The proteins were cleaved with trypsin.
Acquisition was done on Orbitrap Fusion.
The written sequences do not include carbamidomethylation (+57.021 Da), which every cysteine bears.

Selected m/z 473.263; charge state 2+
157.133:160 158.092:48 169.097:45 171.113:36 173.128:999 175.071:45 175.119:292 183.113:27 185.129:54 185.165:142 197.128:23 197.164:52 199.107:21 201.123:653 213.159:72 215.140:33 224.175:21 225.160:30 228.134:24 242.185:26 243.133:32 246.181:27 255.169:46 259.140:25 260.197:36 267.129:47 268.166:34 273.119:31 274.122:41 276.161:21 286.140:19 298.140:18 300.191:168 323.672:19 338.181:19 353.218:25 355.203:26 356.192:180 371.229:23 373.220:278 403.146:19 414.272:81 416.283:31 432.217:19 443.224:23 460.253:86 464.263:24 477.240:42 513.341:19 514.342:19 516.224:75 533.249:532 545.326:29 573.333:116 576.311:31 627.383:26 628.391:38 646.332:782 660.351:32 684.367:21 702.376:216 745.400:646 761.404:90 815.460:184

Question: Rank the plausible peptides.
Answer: SLVLCPTR, probability 0.99

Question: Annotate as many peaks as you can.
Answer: 175.119 -> y1; 373.220 -> y3; 533.249 -> y4; 267.129 -> y4(2+); 646.332 -> y5; 323.672 -> y5(2+); 745.400 -> y6; 201.123 -> b2; 300.191 -> b3; 158.092 -> y1-17; 259.140 -> y2-17; 356.192 -> y3-17; 516.224 -> y4-17; 183.113 -> b2-18; 173.128 -> a2; 171.113 -> int(PT-28); 185.165 -> int(LV-28); 199.107 -> int(PT); 213.159 -> int(LV); 274.122 -> int(LC)
Further peaks fit a co-eluting peptide: KLEIGLDR, charge 2, m/z 472.28; its peaks: 242.185 -> b2; 371.229 -> b3; 460.253 -> y4; 573.333 -> y5; 702.376 -> y6; 815.460 -> y7